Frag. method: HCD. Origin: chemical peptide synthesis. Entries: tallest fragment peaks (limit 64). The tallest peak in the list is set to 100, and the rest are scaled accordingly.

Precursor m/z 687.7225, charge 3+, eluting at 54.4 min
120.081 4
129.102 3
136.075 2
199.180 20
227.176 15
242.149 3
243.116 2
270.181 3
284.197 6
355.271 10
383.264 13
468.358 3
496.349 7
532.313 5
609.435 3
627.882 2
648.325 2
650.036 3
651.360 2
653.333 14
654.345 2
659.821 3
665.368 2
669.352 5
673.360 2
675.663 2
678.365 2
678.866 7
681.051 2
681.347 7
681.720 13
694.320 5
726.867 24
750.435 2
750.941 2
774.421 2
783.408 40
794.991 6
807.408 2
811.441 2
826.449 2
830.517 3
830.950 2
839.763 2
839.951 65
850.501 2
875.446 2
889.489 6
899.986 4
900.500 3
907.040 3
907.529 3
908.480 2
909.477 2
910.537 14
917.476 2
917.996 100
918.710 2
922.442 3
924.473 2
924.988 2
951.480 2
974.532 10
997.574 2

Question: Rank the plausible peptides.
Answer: LLGVILFGRLGDLGTC(cam)QTK
Confidence in the match: 0.99
Next best: none close

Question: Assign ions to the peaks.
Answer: F immonium 120.081 | y1-18 129.102 | a2 199.180 | b2 227.176 | LGV internal 270.181 | b3 284.197 | a4 355.271 | b4 383.264 | a5 468.358 | b5 496.349 | b6 609.435 | b12^2+ 627.882 | y12^2+ 653.333 | precursor-18^3+ 681.720 | y6 694.320 | y13^2+ 726.867 | y14^2+ 783.408 | y7 807.408 | y15-18^2+ 830.950 | y15^2+ 839.951 | y16^2+ 889.489 | y17-17^2+ 909.477 | y17^2+ 917.996 | y18^2+ 974.532

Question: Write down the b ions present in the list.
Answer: b2, b3, b4, b5, b6 and b12.

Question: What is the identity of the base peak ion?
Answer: The ion y17^2+ accounts for m/z 917.996: the last 17 residues (GVILFGRLGDLGTCQTK), charge 2+.

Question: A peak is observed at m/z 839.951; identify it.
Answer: The signal at m/z 839.951 corresponds to y15^2+, namely the last 15 residues (ILFGRLGDLGTCQTK), charge 2+.

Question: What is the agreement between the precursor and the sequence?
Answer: The deviation from the calculated m/z of 687.7224 is +0.2 ppm.